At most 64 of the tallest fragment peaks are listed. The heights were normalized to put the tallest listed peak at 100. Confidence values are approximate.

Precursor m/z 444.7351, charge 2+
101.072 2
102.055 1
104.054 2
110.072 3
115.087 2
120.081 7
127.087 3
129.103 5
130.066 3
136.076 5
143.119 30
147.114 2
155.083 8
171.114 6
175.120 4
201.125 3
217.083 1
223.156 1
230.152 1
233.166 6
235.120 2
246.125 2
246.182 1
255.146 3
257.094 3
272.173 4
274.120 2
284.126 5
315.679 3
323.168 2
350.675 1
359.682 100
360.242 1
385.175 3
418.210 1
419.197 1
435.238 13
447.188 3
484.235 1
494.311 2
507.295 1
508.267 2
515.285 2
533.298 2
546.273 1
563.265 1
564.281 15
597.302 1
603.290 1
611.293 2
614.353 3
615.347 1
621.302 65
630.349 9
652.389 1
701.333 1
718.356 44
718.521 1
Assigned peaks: y1 +R at 175.12, y2 +P at 272.17, y3 +Y at 435.24, y4 +E at 564.28, y5 +G at 621.30, y6 +P at 718.36, y6++ at 359.68, b2 +GL at 171.11, y2-NH3 at 255.15, y3-NH3 at 418.21, y4-H2O at 546.27, y5-H2O at 603.29, y6-NH3 at 701.33, y6-H2O++ at 350.68, a2 at 143.12, PG-CO internal at 127.09, PG internal at 155.08, PGE internal at 284.13, PGEY internal at 447.19, imm. E at 102.06, imm. Y at 136.08
Possible peptides:
1. GLPGEYPR [confident, 99%]
Mods: none; Theoretical neutral mass: 887.4501 Da; Error: +6.2 ppm; Share of listed intensity explained: 78%; Cleavages seen: 6 of 7; Taxon: Acididesulfobacillus acetoxydans; Stretches of unproven order: G1-L2

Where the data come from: Biological source: Acididesulfobacillus acetoxydans. Conditions of this sample: strain: DSM 29876; material: cells; medium: anoxic basal medium with glycerol and yeast extract; time: mid-exponential phase; treatment: nitrate as electron acceptor (20 mM nitrate). Proteins were proteolysed with trypsin. Measured on Orbitrap Exploris 480 (HCD).